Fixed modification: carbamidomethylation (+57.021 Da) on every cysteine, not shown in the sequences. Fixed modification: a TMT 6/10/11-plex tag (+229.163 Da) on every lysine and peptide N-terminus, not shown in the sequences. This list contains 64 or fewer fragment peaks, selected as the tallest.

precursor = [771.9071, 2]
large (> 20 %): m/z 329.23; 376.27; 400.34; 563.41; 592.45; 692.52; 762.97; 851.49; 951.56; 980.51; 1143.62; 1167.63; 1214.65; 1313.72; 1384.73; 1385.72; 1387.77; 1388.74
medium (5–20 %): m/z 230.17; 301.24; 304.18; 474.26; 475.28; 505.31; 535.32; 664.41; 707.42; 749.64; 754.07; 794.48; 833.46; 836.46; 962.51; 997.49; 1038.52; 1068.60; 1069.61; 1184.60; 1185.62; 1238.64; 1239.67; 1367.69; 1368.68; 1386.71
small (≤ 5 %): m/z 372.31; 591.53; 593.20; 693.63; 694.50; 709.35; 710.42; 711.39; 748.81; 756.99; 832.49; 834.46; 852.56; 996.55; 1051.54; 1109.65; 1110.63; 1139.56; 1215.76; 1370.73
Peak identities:
592.45	y3
951.56	b7
1214.65	y9
692.52	b4
851.49	y6
1143.62	y8
980.51	y7
762.97	p-H2O^2
329.23	b1
400.34	b2
1167.63	b9
376.27	y1
563.41	b3
749.64	b5
301.24	a1
707.42	y4
833.46	y6-H2O
535.32	a3
1038.52	b8
505.31	y2
664.41	a4
836.46	b6
962.51	y7-H2O
794.48	y5
693.63	b4 13C
372.31	a2
852.56	y6 13C
1215.76	y9 13C
Possible sequences:
  VAYEGSDSEK (prob. 0.99)
Mods: only the fixed ones
Chemical formula: C61[13C]8H109N13[15N]2O24
Calculated mass: 1541.7979 Da
Error: +1.1 ppm
Backbone bonds with an ion: 9 of 9
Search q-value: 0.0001
Protein match: Endonuclease III-like protein 1 (NTHL1, P78549)
Position in protein: 58-67
Residues whose order the peaks leave open: none

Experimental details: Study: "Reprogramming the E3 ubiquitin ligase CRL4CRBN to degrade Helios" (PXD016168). Organism: Homo sapiens. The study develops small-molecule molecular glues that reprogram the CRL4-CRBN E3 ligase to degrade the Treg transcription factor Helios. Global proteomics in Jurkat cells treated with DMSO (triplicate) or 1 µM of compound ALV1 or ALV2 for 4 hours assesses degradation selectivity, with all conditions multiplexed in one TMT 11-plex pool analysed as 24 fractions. The sample: run type: fraction series; strain: Jurkat; material: cells; health: T-cell acute lymphoblastic leukemia cell line; time: 4 hours; tmt channels: vehicle (DMSO) x3, ALV1 1 µM, ALV2 1 µM; fraction: 8. Protease: trypsin. Acquisition details: instrument Orbitrap Fusion Lumos, fragmentation CID. MS2 resolution: low (0.5 m/z tolerance).